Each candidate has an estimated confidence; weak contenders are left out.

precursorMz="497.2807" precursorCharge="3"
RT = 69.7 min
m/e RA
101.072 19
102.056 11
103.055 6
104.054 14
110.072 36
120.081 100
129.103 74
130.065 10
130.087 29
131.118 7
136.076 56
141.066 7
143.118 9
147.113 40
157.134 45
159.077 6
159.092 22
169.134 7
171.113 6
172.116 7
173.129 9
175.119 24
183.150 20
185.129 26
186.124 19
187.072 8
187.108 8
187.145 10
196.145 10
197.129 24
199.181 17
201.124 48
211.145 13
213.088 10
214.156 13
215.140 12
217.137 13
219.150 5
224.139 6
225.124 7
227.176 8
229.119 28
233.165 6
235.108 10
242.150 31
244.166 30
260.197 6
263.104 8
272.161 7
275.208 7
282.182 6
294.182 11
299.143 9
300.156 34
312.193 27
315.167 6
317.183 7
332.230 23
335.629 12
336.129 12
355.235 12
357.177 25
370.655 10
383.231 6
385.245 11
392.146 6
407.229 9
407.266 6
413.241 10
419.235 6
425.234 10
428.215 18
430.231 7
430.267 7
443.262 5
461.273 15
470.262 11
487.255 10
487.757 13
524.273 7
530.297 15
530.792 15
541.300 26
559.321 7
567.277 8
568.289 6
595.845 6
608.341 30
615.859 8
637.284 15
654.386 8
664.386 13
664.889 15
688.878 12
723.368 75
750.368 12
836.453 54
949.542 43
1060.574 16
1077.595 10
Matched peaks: y1 +K 147.113 | y2 +K 275.208 | y3 +G 332.230 | y4 +E 461.273 | y5 +F 608.341 | y6 +D 723.368 | y7 +I 836.453 | y8 +L 949.542 | y9 +Q 1077.595 | y10++ +L 595.845 | y12++ +AD 688.878 | b2 +IA 185.129 | b3 +D 300.156 | b4 +L 413.241 | b5 +Q 541.300 | b6 +L 654.386 | y1-H2O 129.103 | y1-NH3 130.087 | y4-H2O 443.262 | y9-NH3 1060.574 | y9-H2O++ 530.297 | y9-NH3++ 530.792 | b5-NH3 524.273 | a2 157.134 | a3 272.161 | a4 385.245 | int. EGK 315.167 | int. LQL 355.235 | int. DLQ 357.177 | int. DFE 392.146 | int. ADLQ 428.215 | int. DLQL 470.262 | imm(Q) 101.072 | imm(E) 102.056 | imm(F) 120.081
Possible sequences:
  IADLQLIDFEGKK (0.99)
PTMs: none
Molecular formula: C68H112N16O21
Calculated monoisotopic mass: 1488.8188 Da
Precursor error: +1.0 ppm
Explained intensity: 50%
Backbone bonds with an ion: 12 of 12
Order taken from the database: none

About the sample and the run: This sample is of Homo sapiens origin. Sample conditions: material: bladder tissue; method: LC-MS/MS, Q Exactive HF. Fragmentation method: HCD.